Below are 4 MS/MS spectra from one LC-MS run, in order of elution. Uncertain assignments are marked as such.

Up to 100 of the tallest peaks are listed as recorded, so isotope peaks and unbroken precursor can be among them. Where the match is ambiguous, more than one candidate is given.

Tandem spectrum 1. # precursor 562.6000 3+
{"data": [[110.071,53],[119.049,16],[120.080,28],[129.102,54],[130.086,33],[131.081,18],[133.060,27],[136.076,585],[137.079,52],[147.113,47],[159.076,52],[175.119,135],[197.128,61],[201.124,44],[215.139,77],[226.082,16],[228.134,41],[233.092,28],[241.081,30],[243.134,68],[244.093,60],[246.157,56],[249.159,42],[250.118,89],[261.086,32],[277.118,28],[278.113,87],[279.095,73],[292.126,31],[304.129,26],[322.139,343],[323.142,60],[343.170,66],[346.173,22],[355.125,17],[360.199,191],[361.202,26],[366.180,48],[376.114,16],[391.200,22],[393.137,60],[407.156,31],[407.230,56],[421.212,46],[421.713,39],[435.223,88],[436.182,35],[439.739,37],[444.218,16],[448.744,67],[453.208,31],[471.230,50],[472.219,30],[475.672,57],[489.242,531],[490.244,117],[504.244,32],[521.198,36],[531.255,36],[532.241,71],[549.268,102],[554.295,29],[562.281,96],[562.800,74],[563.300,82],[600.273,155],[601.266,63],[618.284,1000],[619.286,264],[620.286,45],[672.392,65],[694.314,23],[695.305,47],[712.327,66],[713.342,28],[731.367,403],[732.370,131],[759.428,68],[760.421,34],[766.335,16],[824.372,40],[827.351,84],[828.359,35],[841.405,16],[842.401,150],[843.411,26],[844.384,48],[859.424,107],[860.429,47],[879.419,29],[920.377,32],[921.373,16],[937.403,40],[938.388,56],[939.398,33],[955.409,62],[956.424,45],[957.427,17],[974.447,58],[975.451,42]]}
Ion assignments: 131.081 [a2]; 136.076 [Y immonium]; 137.079 [Y immonium 13C]; 159.076 [b2]; 175.119 [y1]; 215.139 [int(LE-CO)]; 228.134 [int(IN)]; 243.134 [int(LE)]; 244.093 [int(DQ)]; 246.157 [y2]; 250.118 [int(NY-CO)]; 278.113 [int(NY)]; 279.095 [int(YD)]; 304.129 [b3-H2O]; 322.139 [b3]; 323.142 [b3 13C]; 343.170 [y3-NH3]; 360.199 [y3]; 361.202 [y3 13C]; 393.137 [int(NYD)]; 407.156 [int(YDQ)]; 407.230 [a4]; 421.212 [y7-H2O++]; 421.713 [y7-H2O++ 13C]; 435.223 [b4]; 471.230 [y4-H2O]; 472.219 [y4-NH3]; 489.242 [y4]; 490.244 [y4 13C]; 521.198 [int(NYDQ)]; 531.255 [b5-H2O]; 532.241 [b5-NH3]; 549.268 [b5]; 600.273 [y5-H2O]; 618.284 [y5]; 619.286 [y5 13C]; 620.286 [y5 13C2]; 694.314 [b6-H2O]; 695.305 [b6-NH3]; 712.327 [b6]; 731.367 [y6]; 732.370 [y6 13C]; 827.351 [b7]; 828.359 [b7 13C]; 841.405 [y7-H2O]; 842.401 [y7-NH3]; 843.411 [y7-NH3 13C]; 859.424 [y7]; 860.429 [y7 13C]; 937.403 [b8-H2O]; 938.388 [b8-NH3]; 939.398 [b8-NH3 13C]; 955.409 [b8]; 974.447 [y8]; 975.451 [y8 13C]
Suggested sequence: TGYINYDQLEENAR [0.99]
Calculated monoisotopic mass: 1684.7693 Da | Matched intensity: 78%

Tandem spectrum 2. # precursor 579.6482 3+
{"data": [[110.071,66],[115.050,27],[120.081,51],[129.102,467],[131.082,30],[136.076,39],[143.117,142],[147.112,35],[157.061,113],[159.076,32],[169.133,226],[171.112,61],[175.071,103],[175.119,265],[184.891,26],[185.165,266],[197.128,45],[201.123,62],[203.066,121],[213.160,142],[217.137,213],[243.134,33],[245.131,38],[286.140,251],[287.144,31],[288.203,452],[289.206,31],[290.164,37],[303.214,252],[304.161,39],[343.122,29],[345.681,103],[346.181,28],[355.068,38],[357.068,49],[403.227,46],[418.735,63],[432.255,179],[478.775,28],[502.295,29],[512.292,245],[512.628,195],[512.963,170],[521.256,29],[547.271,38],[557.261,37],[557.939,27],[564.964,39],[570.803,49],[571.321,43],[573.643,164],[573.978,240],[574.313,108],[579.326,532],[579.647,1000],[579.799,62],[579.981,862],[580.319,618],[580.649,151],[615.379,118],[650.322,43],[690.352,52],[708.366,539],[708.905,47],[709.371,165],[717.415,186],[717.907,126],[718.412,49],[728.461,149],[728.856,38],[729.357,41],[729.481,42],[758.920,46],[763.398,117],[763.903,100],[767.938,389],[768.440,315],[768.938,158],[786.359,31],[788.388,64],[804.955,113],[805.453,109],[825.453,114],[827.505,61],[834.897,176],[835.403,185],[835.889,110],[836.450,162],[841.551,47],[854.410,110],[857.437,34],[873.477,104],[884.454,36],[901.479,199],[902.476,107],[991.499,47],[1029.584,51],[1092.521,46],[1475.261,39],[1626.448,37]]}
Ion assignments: 120.081 [F immonium]; 175.071 [a2]; 175.119 [y1]; 203.066 [b2]; 290.164 [y4++]; 304.161 [y2]; 343.122 [b4-H2O]; 345.681 [y5-H2O++]; 346.181 [y5-H2O++ 13C]; 418.735 [y6++]; 432.255 [y3]; 512.292 [y13+++]; 512.628 [y13+++ 13C]; 512.963 [y13+++ 13C2]; 570.803 [b11-H2O++]; 573.643 [prec-H2O+++]; 573.978 [prec-NH3+++]; 574.313 [prec-NH3+++ 13C]; 579.647 [prec+++]; 579.981 [prec+++ 13C]; 580.319 [prec+++ 13C2]; 580.649 [prec+++ 13C3]; 690.352 [y5-H2O]; 708.366 [y5]; 708.905 [y12-NH3++]; 709.371 [y5 13C]; 717.415 [y12++]; 767.938 [y13++]; 768.440 [y13++ 13C]; 768.938 [y13++ 13C2]; 788.388 [b8]; 825.453 [y14++]; 873.477 [a9]; 884.454 [b9-NH3]; 901.479 [b9]; 902.476 [b9 13C]
Suggested sequence: SDTGVRATLKEFKER [0.99]
Calculated monoisotopic mass: 1735.9217 Da | Matched intensity: 54%

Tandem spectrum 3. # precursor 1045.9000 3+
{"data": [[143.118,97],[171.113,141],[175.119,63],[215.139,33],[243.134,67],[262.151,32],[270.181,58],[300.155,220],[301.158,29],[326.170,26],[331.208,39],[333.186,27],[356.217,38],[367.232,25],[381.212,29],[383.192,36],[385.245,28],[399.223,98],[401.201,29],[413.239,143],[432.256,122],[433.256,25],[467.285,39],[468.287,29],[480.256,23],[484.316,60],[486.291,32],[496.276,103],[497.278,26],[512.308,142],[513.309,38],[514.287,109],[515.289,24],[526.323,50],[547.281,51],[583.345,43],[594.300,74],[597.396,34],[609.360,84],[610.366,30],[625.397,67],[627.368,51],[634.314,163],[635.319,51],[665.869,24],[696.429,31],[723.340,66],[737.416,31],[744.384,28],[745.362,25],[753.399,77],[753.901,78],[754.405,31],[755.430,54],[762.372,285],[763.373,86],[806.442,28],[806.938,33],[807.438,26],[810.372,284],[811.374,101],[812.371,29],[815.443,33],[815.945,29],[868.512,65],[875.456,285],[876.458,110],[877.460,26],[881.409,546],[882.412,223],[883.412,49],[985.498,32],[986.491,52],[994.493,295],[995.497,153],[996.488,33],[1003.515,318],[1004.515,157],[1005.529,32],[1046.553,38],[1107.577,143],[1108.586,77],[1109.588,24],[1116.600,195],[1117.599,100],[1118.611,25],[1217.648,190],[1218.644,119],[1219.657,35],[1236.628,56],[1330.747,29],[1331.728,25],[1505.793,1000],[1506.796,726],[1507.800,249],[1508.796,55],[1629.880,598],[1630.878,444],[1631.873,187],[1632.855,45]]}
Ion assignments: 175.119 [y1]; 262.151 [y2]; 270.181 [int(VGL)]; 300.155 [int(GLE)]; 301.158 [int(GLE) 13C]; 333.186 [y3]; 356.217 [int(LEL)]; 385.245 [int(LIAS)]; 399.223 [int(VGLE)]; 401.201 [int(IASE)]; 413.239 [int(GLEL)]; 480.256 [y4]; 594.300 [y5]; 723.340 [y6]; 753.399 [y14++]; 753.901 [y14++ 13C]; 754.405 [y14++ 13C2]; 810.372 [y7]; 811.374 [y7 13C]; 812.371 [y7 13C2]; 881.409 [y8]; 882.412 [y8 13C]; 883.412 [y8 13C2]; 994.493 [y9]; 995.497 [y9 13C]; 1107.577 [y10]; 1108.586 [y10 13C]; 1109.588 [y10 13C2]; 1236.628 [y11]; 1505.793 [y14]; 1506.796 [y14 13C]; 1507.800 [y14 13C2]; 1508.796 [y14 13C3]
Suggested sequence: VYN[Deamidated]IIKKESNRQRVGLELIASENFASR [0.30]; else VYNIIKKESN[Deamidated]RQRVGLELIASENFASR [0.20]; else VYNIIKKESNRQ[Deamidated]RVGLELIASENFASR [0.20]; else VYNIIKKESNRQRVGLELIASENFASR with an M+1 precursor [0.15]

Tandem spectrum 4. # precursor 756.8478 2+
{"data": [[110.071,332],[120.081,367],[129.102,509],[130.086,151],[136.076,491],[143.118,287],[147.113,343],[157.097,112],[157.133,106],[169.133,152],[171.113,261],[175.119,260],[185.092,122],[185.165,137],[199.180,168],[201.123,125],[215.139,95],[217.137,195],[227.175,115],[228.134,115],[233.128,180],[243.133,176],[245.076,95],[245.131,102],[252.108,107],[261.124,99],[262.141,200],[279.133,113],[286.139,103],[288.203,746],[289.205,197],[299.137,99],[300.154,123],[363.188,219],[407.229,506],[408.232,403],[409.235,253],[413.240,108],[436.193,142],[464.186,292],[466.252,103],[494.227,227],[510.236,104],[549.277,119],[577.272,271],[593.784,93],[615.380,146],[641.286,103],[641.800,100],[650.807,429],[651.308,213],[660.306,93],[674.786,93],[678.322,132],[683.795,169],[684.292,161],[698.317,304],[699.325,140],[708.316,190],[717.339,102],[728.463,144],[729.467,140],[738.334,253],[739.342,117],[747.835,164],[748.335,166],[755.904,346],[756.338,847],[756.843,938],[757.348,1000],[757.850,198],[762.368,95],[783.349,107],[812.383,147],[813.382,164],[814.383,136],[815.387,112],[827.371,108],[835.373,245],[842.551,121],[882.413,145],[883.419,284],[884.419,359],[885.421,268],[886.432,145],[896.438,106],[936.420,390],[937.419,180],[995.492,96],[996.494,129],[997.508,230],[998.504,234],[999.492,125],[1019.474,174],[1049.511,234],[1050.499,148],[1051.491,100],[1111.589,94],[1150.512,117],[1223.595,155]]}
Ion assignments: 110.071 [H immonium]; 120.081 [F immonium]; 129.102 [y1-H2O]; 130.086 [y1-NH3]; 147.113 [y1]; 185.092 [a2]; 252.108 [int(GGH)]; 262.141 [y2]; 363.188 [y3]; 436.193 [a5]; 464.186 [b5]; 494.227 [y4]; 510.236 [b10++]; 549.277 [a6]; 577.272 [b6]; 593.784 [y10++]; 641.286 [y5]; 641.800 [y12-H2O++]; 650.807 [y12++]; 651.308 [y12++ 13C]; 660.306 [b7-H2O]; 674.786 [b13-H2O++]; 678.322 [b7]; 683.795 [b13++]; 684.292 [b13++ 13C]; 698.317 [y6]; 699.325 [y6 13C]; 708.316 [y13++]; 747.835 [prec-H2O++]; 748.335 [prec-NH3++]; 756.843 [prec++]; 757.348 [prec++ 13C]; 757.850 [prec++ 13C2]; 835.373 [y7]; 936.420 [y8]; 937.419 [y8 13C]; 1019.474 [b10]; 1049.511 [y9]; 1150.512 [b11]
Suggested sequence: PDGGHLTHGFMTDK [0.99]
Calculated monoisotopic mass: 1511.6827 Da | Matched intensity: 45%

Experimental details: The biological source of the sample is Homo sapiens. Method used for fragmentation: HCD.